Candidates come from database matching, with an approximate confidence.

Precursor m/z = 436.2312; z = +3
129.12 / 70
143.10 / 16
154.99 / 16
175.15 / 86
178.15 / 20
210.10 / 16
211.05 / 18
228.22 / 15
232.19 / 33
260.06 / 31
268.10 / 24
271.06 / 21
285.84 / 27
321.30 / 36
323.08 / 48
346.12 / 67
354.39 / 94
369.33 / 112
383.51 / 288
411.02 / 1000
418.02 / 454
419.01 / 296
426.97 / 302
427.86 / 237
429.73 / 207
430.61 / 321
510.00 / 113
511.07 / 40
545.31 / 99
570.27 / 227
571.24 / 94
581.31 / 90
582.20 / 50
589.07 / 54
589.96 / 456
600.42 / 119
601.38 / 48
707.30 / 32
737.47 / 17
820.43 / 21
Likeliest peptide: KC(+57.02)VVIHNGSHR
Estimated confidence: 99%
Next best: n/a
Chemical formula: C54H91N21O15S
Intensity explained: 52%
Backbone bonds with an ion: 6 of 10
Protein match: Actin-related protein 7 (ARP7, Q12406)
Location: 6-16
Observed mass: 1305.672 Da
Stretches of unproven order: N7-H10
Peak labels:
129.12 / 70 (unknown)
143.10 / 16 (unknown)
154.99 / 16 (unknown)
175.15 / 86 (y1)
178.15 / 20 (unknown)
210.10 / 16 (unknown)
211.05 / 18 (unknown)
228.22 / 15 (unknown)
232.19 / 33 (unknown)
260.06 / 31 (unknown)
268.10 / 24 (unknown)
271.06 / 21 (b2-H2O)
285.84 / 27 (y5++)
321.30 / 36 (unknown)
323.08 / 48 (unknown)
346.12 / 67 (unknown)
354.39 / 94 (y6++)
369.33 / 112 (b6++)
383.51 / 288 (unknown)
411.02 / 1000 (y7++)
418.02 / 454 (unknown)
419.01 / 296 (unknown)
426.97 / 302 (unknown)
427.86 / 237 (unknown)
429.73 / 207 (unknown)
430.61 / 321 (prec-H2O+++)
510.00 / 113 (y9++)
511.07 / 40 (unknown)
545.31 / 99 (unknown)
570.27 / 227 (y5)
571.24 / 94 (y5 M+1)
581.31 / 90 (unknown)
582.20 / 50 (unknown)
589.07 / 54 (unknown)
589.96 / 456 (y10++)
600.42 / 119 (b5)
601.38 / 48 (b5 M+1)
707.30 / 32 (y6)
737.47 / 17 (b6)
820.43 / 21 (y7)

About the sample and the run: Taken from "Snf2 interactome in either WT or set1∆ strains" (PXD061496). Sample from Saccharomyces cerevisiae. Conditions of this sample: material: Snf2-GFP affinity purification; extract: GFP nanobody pull-down, in-gel trypsin digest. Proteins were subjected to digestion with trypsin. Spectra were acquired on Orbitrap Fusion. MS2 resolution: low (0.5 m/z tolerance).